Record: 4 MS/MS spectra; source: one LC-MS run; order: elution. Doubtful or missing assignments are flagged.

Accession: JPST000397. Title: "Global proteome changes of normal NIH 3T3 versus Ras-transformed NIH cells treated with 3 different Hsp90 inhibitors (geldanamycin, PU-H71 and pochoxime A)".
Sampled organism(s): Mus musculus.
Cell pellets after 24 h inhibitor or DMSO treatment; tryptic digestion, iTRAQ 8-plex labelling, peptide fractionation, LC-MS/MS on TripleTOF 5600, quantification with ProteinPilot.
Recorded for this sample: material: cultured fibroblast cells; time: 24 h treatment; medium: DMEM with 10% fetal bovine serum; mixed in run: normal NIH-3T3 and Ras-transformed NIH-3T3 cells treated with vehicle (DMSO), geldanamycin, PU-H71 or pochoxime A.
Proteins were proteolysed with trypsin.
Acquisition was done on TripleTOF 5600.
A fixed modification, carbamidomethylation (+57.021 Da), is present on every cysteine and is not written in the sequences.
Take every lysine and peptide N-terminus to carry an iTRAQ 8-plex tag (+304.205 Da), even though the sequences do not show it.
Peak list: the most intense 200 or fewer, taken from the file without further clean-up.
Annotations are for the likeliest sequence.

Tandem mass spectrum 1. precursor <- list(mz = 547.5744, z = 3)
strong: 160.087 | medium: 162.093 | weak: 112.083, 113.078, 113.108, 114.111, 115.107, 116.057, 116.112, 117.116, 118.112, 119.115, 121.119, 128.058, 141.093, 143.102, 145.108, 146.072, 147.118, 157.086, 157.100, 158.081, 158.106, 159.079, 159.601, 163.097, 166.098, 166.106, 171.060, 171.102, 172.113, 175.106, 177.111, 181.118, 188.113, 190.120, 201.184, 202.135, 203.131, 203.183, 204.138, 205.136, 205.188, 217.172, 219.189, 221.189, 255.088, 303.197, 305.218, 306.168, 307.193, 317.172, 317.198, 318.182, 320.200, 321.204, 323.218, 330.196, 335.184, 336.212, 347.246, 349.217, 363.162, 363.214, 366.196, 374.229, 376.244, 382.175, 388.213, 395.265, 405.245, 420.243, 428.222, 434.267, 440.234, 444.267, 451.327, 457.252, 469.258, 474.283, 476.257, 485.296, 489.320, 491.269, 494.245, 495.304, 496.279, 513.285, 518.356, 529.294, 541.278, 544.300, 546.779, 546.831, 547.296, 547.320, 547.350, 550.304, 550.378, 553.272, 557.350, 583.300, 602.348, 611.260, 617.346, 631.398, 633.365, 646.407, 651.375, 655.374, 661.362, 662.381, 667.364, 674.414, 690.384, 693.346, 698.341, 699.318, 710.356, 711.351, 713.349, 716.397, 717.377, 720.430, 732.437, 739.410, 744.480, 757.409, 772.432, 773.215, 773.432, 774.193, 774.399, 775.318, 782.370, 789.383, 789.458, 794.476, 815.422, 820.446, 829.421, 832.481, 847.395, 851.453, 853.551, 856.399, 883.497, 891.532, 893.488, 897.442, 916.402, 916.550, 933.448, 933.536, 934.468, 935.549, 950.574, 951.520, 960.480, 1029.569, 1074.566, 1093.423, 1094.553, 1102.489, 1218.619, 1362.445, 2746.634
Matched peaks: -
Possible sequences: not identified

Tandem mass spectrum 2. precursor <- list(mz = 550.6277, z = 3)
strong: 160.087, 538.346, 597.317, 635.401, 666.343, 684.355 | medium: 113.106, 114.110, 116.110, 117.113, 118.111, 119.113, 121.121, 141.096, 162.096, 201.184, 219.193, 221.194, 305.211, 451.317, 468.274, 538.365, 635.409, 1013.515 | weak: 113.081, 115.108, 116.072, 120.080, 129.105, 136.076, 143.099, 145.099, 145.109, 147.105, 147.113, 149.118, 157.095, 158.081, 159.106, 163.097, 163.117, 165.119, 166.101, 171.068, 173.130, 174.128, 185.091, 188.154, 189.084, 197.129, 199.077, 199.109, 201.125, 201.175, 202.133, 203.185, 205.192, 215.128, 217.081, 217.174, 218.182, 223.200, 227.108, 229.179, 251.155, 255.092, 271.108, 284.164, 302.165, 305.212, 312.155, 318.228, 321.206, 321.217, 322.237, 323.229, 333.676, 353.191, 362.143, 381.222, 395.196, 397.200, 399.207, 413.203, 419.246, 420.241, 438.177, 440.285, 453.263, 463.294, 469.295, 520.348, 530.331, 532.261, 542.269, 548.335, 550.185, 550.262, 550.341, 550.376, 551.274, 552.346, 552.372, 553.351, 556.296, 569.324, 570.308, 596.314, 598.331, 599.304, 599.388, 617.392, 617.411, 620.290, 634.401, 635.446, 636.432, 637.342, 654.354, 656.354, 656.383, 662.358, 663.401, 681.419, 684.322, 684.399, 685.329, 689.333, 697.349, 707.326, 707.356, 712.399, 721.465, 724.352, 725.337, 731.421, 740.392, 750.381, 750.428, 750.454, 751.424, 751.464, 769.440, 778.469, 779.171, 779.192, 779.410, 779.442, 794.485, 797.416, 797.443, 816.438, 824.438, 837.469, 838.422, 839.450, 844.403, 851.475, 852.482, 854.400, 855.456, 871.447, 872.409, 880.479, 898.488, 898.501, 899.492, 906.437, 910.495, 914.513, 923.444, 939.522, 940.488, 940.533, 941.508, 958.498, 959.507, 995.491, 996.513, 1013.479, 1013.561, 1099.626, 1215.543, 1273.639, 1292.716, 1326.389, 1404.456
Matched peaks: 113.106 = reporter ion; 451.317 = y1+; 118.111 = reporter ion; 116.110 = reporter ion; 117.113 = reporter ion; 121.121 = reporter ion; 119.113 = reporter ion; 114.110 = reporter ion; 420.241 = b1+; 707.326 = b4-H2O+; 778.469 = y4+; 115.108 = reporter ion; 725.337 = b4+; 552.372 = y2+; 305.212 = tag ion; 663.401 = y3-H2O+; 681.419 = y3+; 381.222 = y4-NH3++; 854.400 = b5-H2O+; 872.409 = b5+; 697.349 = a4+
Possible sequences:
1) DMSSFPETK (65%)
2) other (35%)

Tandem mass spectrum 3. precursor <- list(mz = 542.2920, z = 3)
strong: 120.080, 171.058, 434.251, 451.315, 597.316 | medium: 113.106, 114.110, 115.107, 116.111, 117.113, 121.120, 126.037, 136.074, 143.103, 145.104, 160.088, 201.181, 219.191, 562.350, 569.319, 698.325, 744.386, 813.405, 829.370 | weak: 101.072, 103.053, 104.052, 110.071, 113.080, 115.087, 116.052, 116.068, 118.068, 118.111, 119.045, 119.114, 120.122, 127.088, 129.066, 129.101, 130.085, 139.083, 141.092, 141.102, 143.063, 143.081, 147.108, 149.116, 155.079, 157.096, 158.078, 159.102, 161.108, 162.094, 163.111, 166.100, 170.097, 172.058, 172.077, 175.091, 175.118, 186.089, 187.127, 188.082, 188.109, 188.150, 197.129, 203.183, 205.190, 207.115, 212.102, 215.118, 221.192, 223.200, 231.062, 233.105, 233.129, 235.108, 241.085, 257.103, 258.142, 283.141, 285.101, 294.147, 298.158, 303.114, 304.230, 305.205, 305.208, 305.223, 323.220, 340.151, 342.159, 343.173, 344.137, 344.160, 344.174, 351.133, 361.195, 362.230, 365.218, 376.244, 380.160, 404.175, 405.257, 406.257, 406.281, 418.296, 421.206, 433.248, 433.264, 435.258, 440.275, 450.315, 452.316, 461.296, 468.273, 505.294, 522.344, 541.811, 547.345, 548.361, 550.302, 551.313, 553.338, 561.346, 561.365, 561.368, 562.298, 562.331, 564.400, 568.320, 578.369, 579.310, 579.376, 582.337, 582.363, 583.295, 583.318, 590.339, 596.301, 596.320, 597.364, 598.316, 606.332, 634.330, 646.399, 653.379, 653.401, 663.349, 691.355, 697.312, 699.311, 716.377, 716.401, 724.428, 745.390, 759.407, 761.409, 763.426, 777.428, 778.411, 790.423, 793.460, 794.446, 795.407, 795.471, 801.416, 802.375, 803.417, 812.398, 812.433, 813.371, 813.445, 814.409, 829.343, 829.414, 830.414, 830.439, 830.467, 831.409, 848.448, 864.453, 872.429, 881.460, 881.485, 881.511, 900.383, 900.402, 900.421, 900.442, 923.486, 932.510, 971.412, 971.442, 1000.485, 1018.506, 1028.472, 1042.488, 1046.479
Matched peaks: 434.251 = b1+; 451.315 = y1+; 114.110 = reporter ion; 116.111 = reporter ion; 121.120 = reporter ion; 115.107 = reporter ion; 813.405 = b5-H2O+; 113.106 = reporter ion; 117.113 = reporter ion; 118.111 = reporter ion; 119.114 = reporter ion; 305.208 = tag ion; 406.257 = a1+; 716.377 = b4+; 831.409 = b5+; 435.258 = b1+ M+1; 803.417 = a5+; 794.446 = y4+; 596.320 = y8++; 564.400 = y2+; 120.122 = reporter ion; 452.316 = y1+ M+1; 101.072 = imm(Q); 814.409 = b5-H2O+ M+1; 777.428 = y4-NH3+
Possible sequences:
1) EPQGDDDLK (50%)
2) other (50%)

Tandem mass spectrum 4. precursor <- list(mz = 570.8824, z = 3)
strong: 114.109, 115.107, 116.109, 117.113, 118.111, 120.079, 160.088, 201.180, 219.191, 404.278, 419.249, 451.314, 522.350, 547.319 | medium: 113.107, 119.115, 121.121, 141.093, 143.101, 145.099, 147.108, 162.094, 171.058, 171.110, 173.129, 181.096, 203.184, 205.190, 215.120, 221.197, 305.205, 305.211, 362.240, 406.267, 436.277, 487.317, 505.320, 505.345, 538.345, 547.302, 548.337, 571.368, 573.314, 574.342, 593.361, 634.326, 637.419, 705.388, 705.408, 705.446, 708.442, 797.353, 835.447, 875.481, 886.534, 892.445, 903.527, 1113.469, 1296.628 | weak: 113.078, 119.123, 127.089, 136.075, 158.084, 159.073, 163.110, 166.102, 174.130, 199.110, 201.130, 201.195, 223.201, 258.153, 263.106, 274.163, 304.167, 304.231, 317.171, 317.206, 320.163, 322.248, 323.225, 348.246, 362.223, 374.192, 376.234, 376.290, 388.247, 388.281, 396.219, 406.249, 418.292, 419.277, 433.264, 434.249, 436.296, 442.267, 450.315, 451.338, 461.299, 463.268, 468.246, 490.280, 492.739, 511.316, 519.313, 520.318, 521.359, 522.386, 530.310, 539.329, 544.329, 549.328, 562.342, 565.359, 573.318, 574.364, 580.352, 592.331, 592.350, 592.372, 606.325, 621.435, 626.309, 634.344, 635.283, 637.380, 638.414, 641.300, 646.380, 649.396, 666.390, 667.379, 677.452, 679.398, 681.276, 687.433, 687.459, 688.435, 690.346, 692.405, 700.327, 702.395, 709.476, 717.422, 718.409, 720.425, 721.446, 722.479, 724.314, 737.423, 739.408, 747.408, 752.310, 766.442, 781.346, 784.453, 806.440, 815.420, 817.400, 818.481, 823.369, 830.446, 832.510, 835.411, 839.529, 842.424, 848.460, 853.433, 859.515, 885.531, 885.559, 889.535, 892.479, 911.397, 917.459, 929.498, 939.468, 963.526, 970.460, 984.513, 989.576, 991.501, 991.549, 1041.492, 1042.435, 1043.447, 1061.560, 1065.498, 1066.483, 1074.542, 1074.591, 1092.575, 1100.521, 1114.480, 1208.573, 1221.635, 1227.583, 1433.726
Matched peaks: -
Possible sequences: no reliable match